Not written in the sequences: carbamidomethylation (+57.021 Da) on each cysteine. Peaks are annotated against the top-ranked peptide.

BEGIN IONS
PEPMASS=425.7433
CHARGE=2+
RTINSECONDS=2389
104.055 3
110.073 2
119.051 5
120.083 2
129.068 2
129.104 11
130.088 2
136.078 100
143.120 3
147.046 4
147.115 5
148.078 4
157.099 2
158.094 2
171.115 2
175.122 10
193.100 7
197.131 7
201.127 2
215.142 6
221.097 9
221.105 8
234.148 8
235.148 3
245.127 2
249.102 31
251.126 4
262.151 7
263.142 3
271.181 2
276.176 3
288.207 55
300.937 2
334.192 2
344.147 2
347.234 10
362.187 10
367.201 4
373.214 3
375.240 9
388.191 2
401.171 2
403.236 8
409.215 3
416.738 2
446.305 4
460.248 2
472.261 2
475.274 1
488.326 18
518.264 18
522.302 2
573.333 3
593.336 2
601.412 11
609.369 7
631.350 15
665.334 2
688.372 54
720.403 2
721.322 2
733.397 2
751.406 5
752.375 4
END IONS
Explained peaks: y3 +FKD 409.215; y4 +L 522.302; y5 +A 593.336; y7 +GT 751.406; b2 +VG 157.099; y7-H2O 733.397; y7-H2O++ 367.201; a2 129.104; p-H2O++ 416.738; imm. F 120.083
Call: VGTALFKD, 90%
Mods: none; Chemical formula: C39H63N9O12; Explained intensity: 7%; Bonds covered: 5 of 7; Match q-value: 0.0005; Observed mass: 849.472 Da; Order not shown by the fragments: F6-D8
Looks chimeric with: MFLSPEK/2 at m/z 426.23, with y1 147.115; y3 373.214; y4 460.248; y5 573.333; y6 720.403

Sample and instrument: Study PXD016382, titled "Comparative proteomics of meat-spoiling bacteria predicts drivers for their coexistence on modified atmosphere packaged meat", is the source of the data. Sample details: material: bacterial cells; medium: meat simulation medium; time: exponential growth phase. Protein cleavage by trypsin. Which instrument and fragmentation? Q Exactive HF-X and HCD.